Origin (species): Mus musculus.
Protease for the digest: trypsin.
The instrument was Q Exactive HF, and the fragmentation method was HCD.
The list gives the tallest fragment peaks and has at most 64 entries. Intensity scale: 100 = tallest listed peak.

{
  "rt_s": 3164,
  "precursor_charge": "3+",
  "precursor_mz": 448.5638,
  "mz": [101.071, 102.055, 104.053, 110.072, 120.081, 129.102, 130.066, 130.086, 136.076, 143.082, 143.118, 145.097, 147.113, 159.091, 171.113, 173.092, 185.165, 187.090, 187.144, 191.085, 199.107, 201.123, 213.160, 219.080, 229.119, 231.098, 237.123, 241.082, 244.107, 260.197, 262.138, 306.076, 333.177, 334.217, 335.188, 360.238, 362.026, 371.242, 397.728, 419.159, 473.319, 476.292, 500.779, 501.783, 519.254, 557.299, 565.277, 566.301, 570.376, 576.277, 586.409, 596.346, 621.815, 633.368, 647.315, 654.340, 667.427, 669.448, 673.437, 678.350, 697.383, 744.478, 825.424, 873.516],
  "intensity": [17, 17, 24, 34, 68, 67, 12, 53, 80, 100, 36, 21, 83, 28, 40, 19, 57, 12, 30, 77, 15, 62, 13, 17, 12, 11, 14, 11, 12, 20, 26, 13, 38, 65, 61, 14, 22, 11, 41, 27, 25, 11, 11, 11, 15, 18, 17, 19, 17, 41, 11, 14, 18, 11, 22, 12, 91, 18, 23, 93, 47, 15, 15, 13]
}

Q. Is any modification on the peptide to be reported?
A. Negative.

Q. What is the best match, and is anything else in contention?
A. TLRYYAGWADK
P(correct): 99%
Runners-up: n/a

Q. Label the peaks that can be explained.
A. 147.113: y1, 136.076: imm Y, 129.102: y1-H2O, 130.086: y1-NH3, 576.277: y5, 333.177: y3, 187.144: a2, 159.091: imm W, 262.138: y2, 647.315: y6, 621.815: y10++, 565.277: y9++, 825.424: b7, 519.254: y4, 371.242: b3
Another precursor seems to contribute: LVEEEASILGRK [z=3] - 213.160: b2, 360.238: y3, 473.319: y4, 673.437: y6, 873.516: y8